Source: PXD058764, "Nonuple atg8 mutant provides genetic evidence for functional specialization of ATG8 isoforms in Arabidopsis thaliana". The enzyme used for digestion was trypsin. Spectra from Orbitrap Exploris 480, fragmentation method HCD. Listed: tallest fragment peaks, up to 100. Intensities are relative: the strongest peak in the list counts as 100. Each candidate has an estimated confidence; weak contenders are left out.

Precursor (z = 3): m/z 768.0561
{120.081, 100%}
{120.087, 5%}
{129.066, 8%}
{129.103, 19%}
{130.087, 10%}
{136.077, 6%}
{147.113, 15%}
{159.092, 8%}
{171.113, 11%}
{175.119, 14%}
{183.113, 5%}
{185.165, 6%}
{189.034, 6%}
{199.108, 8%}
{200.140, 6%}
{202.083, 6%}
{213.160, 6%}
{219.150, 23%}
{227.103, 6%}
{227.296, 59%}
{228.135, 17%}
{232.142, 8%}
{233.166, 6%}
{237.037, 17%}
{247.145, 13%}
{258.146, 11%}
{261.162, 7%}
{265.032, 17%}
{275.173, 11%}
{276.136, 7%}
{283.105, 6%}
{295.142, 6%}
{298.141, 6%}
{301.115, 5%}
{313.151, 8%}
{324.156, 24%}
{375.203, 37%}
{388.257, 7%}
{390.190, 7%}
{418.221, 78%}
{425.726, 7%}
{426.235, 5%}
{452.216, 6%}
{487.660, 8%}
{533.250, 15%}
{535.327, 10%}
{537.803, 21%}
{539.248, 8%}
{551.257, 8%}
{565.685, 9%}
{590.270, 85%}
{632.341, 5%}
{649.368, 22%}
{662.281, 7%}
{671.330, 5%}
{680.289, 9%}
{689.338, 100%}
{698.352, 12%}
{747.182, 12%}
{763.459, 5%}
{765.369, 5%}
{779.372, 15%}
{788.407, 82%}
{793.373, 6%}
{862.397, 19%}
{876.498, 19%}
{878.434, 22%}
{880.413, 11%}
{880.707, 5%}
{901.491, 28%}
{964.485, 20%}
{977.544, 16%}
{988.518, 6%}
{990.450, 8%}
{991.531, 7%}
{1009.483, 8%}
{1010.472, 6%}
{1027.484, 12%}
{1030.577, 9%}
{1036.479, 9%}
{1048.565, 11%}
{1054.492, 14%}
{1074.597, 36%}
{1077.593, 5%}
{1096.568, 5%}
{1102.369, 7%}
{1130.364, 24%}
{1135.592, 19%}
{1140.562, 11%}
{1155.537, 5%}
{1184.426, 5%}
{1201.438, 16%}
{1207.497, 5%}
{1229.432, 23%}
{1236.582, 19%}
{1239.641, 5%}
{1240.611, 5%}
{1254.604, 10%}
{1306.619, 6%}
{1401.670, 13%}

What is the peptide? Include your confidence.
1. FVQPPEPDGSLSFLVVGDWGR | secure

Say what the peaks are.
689.338: y6
120.081: Imm-F
590.270: y5
788.407: y7
418.221: y3
375.203: b3
901.491: y8
324.156: int(PPE)
219.150: a2
964.485: y18 2+
1135.592: y10
228.135: int(VQ)
533.250: y4
175.119: y1
1054.492: b10
1401.670: b13
247.145: b2
698.352: b6
1048.565: y9
258.146: int(GSL)
1254.604: b12
1036.479: b10-H2O
159.092: Imm-W
232.142: y2
199.108: int(PE-CO)
261.162: int(FL)
200.140: int(VQ-CO)
227.103: int(PE)
233.166: int(FL-CO)
452.216: int(QPPE)
185.165: int(LV-CO)
213.160: int(LV)
671.330: y6-H2O

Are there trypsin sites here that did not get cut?
None were missed.

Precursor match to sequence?
With a calculated m/z of 768.0549, the error comes to +1.5 ppm.

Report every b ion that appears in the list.
b2, b3, b6, b10, b12 and b13.

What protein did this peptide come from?
Purple acid phosphatase 8 (PAP8, Q8VYZ2), residues 35 to 55 (other genes whose proteins hold it: 2).